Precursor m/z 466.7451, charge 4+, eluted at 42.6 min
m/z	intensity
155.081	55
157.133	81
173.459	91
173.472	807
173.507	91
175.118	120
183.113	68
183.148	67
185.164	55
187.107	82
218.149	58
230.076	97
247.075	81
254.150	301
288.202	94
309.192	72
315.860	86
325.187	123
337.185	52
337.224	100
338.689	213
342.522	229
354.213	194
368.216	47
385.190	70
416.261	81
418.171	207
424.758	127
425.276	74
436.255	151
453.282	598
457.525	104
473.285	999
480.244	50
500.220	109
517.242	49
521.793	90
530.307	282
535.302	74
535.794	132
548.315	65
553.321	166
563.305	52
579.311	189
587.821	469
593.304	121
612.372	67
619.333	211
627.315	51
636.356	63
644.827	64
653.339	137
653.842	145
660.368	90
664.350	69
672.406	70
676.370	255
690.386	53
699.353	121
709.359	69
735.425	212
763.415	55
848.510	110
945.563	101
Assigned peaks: none
Likeliest peptide: unidentified
Observed mass: 1862.951 Da

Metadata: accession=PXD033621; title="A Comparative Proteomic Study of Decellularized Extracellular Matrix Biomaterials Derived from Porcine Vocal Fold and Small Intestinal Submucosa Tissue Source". Taxon: Sus scrofa. Digestion was done with trypsin. For these measurements the instrument was Orbitrap Fusion.